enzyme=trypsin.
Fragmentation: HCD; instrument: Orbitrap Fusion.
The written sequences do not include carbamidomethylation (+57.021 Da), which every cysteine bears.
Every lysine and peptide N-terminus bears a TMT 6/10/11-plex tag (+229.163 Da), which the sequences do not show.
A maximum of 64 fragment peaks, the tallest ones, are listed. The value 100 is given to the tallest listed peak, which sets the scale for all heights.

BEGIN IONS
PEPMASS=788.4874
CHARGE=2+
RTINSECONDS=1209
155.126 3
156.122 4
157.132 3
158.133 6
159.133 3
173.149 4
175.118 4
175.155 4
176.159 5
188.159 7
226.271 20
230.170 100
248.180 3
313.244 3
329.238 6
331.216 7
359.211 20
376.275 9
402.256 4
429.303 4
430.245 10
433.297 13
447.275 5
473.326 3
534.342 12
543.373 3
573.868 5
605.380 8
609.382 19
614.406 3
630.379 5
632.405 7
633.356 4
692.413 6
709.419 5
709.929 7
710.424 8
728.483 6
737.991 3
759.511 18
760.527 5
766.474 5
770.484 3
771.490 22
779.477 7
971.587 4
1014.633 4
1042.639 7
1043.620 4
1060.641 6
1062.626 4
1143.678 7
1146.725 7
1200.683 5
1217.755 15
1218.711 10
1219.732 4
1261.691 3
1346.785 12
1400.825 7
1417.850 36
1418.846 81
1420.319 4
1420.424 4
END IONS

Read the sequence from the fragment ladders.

Charge 2+ and m/z 788.4874 put the neutral mass of the precursor at 1574.960 Da.

y ions in order from the C-terminus, measured from water plus a proton (19.018):
y1 376.275: +357.257 = K(+229.16)
y2 433.297: +57.022 = G
y3 534.342: +101.045 = T
y4 605.380: +71.038 = A
y5 692.413: +87.033 = S
y7 1146.725: +454.312 = a gap that could be K(+229.16) + P
y8 1217.755: +71.030 = A
From the final y ion to the whole peptide (MH+): 358.21 = E with the terminal +229.16

From the N-terminus, the b series, with one proton (1.007) as its origin:
b1 359.211: +358.204 = E with the terminal +229.16
b2 430.245: +71.034 = A
b? 971.587: +541.342 = a stretch that the mass alone does not identify
b? 1042.639: +71.052 = A
b? 1143.678: +101.039 = T
b? 1200.683: +57.005 = G
How far from the last b ion to MH+ minus water? 357.27 = K(+229.16)

What the steps support is EA<gap 454.312>SATGK; they leave the rest open.

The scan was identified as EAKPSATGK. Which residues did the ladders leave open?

Gap 454.312 -> K(+229.16)P (454.311)
The peptide's calculated mass is 1574.960 Da.

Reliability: 98%
Annotated peaks: 230.17 [intact tag] | 359.21 [b1] | 609.38 [y8^2+] | 759.51 [a3] | 1217.76 [y8] | 433.30 [y2] | 534.34 [y3] | 430.25 [b2] | 376.28 [y1] | 605.38 [y4] | 331.22 [a1] | 1146.73 [y7] | 1042.64 [b6] | 779.48 [precursor-H2O^2+] | 1143.68 [b7] | 692.41 [y5] | 1200.68 [b8] | 573.87 [y7^2+] | 402.26 [a2] | 971.59 [b5] | 1014.63 [a6] | 770.48 [b3-NH3]